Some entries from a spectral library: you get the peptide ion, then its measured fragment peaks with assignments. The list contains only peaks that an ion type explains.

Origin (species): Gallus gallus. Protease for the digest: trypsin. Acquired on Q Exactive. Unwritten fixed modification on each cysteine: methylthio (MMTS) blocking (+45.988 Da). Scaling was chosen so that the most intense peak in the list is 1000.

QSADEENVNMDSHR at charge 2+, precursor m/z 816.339
110.071	101 "imm. H"
112.087	57 "imm. R-17"
175.119	628 "y1"
188.103	118 "a2"
199.073	177 "b2-17"
216.098	172 "b2"
287.135	118 "b3"
385.137	330 "b4-17"
645.275	227 "y5"
759.319	806 "y6"
807.332	1000 "prec-18^2"
858.389	350 "y7"
972.426	583 "y8"
1101.476	419 "y9"
1345.550	269 "y11"
1416.574	269 "y12"
Assignment confidence: 99%

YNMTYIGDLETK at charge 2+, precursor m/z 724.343
102.055	104 "imm. E"
104.053	118 "imm. M"
136.076	1000 "imm. Y"
205.100	39 "MT-28 internal"
233.094	243 "MT internal"
248.160	185 "y2"
265.119	62 "TY internal"
278.114	594 "b2"
286.140	89 "IGD internal"
359.194	67 "y3-18"
392.129	39 "b3-17"
415.183	44 "GDLE internal"
490.289	169 "y4"
662.336	405 "y6"
775.424	322 "y7"
938.485	358 "y8"
1039.533	252 "y9"
1170.573	173 "y10"
Assignment confidence: 99%

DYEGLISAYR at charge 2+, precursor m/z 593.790
102.055	67 "imm. E"
136.076	295 "imm. Y"
175.119	181 "y1"
251.103	1000 "a2"
279.098	173 "b2"
282.144	17 "EGL-18 internal"
300.156	43 "EGL internal"
321.158	68 "y2-17"
338.182	34 "y2"
392.196	39 "y3-17"
409.218	54 "y3"
496.252	305 "y4"
609.336	343 "y5"
722.419	80 "y6"
779.441	509 "y7"
908.484	368 "y8"
Assignment confidence: 99%

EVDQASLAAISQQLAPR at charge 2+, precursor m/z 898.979
102.055	163 "a1"
175.119	602 "y1"
229.120	118 "b2"
272.172	527 "y2"
287.136	209 "QAS internal"
454.191	138 "b4-18"
456.295	97 "y4"
525.230	154 "b5-18"
543.240	125 "b5"
712.405	167 "y6"
725.340	82 "b7-18"
796.384	76 "b8-18"
799.442	787 "y7"
912.526	509 "y8"
983.563	830 "y9"
1054.600	1000 "y10"
1167.685	373 "y11"
1254.715	751 "y12"
1325.760	312 "y13"
Assignment confidence: 99%

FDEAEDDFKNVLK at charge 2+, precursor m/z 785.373
102.053	109 "imm. E"
120.081	905 "imm. F"
129.101	1000 "y1-18"
235.104	215 "a2"
263.104	610 "b2"
392.145	282 "b3"
463.182	86 "b4"
473.308	139 "y4"
554.286	62 "y9^2"
589.803	106 "y10^2"
601.403	78 "y5"
645.318	130 "y11-18^2"
654.326	120 "y11^2"
711.833	89 "y12^2"
748.463	131 "y6"
863.484	115 "y7"
978.523	233 "y8"
1107.568	263 "y9"
1178.597	215 "y10"
1307.641	89 "y11"
Assignment confidence: 99%